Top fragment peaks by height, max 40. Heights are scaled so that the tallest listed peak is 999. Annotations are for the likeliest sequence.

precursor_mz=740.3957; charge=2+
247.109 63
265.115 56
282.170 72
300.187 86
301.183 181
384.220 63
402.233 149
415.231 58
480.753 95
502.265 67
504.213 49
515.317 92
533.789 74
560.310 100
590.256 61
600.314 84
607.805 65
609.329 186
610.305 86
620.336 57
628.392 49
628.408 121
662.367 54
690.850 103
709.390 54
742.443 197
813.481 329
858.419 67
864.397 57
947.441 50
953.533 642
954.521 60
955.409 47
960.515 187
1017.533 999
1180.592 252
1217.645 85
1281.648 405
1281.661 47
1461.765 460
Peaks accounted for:
y3 +GPK	301.18
y4 +T	402.23
y5 +L	515.32
y6 +L	628.41
y7 +N	742.44
y8 +A	813.48
y9 +M[+15.9949]	960.52
y9^2	480.75
y10 +G	1017.53
y11 +Y	1180.59
y12 +T	1281.65
y13^2 +V	690.85
b3 +VVT	300.19
y4-H2O	384.22
y10-CH4SO	953.53
y12-CH4SO	1217.65
b5-H2O	502.27
internal TY-H2O	247.11
internal TY	265.12
Candidate: VVTYGM[+15.9949]ANLLTGPK (confidence 99%)
PTMs: oxidation on M6; Monoisotopic mass: 1478.7803 Da; Mass error: -2.3 ppm; Matched intensity: 69%; Backbone bonds with an ion: 11 of 13; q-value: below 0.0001; Source protein: Synaptic vesicle membrane protein VAT-1 homolog (VAT1, F1MUP9); Residues: 291-304

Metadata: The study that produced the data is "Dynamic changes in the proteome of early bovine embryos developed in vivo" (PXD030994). The specimen is from Bos taurus. Sample conditions: strain: Holstein (donor dams); material: pooled embryos; setting: developed in vivo; time: blastocyst. Protease used: trypsin. Instrument: timsTOF Pro.